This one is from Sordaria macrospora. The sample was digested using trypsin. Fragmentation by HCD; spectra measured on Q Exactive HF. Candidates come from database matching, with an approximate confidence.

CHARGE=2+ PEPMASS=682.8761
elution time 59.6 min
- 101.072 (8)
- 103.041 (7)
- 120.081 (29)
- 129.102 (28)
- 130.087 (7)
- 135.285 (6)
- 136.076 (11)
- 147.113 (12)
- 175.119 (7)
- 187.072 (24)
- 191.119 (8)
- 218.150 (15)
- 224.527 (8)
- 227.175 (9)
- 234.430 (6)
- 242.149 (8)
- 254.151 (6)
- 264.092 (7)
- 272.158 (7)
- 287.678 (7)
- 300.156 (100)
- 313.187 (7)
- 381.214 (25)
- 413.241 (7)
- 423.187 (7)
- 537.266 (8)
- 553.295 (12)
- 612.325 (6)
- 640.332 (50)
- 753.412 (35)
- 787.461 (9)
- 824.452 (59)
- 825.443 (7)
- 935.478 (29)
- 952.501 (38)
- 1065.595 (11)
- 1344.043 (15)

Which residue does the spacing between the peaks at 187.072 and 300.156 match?
Gap: 113.084 | Match: leucine or isoleucine (L/I) | Residue mass: 113.084

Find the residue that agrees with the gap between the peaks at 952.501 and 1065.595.
The separation is 113.094, consistent with leucine or isoleucine (L/I) at residue mass 113.084.

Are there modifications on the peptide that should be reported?
No, nothing to report.

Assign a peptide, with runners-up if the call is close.
  ADLLQAISTAYAK (confidence 99%)

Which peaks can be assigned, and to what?
147.11,y1
218.15,y2
381.21,y3
553.30,y5
640.33,y6
753.41,y7
824.45,y8
952.50,y9
1065.60,y10
187.07,b2
300.16,b3
413.24,b4
129.10,y1-H2O
130.09,y1-NH3
935.48,y9-NH3
272.16,a3
227.18,LL internal
242.15,LQ internal
313.19,LQA internal
423.19,STAY internal
101.07,imm(Q)
136.08,imm(Y)

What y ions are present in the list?
y1, y2, y3, y5, y6, y7, y8, y9 and y10.

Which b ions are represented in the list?
b2, b3 and b4.